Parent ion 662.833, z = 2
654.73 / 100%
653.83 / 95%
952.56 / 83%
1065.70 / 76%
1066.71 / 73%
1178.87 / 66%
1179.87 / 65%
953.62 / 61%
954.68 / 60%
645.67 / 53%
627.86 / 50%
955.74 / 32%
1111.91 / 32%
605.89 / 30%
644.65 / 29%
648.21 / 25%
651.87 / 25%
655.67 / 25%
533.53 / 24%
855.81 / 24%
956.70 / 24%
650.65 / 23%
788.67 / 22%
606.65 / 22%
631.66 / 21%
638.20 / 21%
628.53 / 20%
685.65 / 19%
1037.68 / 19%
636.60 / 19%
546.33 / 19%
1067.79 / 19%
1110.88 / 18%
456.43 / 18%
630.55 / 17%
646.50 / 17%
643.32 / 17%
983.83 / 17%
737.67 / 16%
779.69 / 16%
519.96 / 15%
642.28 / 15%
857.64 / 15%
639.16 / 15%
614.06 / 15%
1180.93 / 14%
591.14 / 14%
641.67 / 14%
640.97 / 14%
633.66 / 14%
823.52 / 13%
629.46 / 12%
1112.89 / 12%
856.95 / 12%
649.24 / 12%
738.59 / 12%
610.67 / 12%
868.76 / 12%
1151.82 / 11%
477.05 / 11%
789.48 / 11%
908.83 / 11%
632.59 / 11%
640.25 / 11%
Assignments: y7 at 779.69 | y8 +E at 908.83 | y9 +E at 1037.68 | b4 at 546.33 | b7 +GGY at 823.52 | b8 +E at 952.56 | b9 +L at 1065.70 | b10 +I at 1178.87 | p-H2O 2+ at 653.83 | b8 isotope at 953.62
Sequence: MREEGGYELIK [0.50]; else MREEGGYEIIK [0.50]
Precursor neutral mass: 1323.651 Da

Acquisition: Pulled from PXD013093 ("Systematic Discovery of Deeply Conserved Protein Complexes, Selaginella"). Species of origin: Selaginella moellendorffii. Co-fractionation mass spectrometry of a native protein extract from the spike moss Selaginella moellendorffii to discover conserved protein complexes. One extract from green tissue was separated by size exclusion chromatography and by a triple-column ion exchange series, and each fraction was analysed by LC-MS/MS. Recorded for this sample: run type: fraction series; material: green tissue; extract: native protein extract, size exclusion chromatography; fraction: SEC fraction 20. Protein cleavage by trypsin. Spectra from Orbitrap Fusion Lumos. MS2 resolution: low (0.5 m/z tolerance).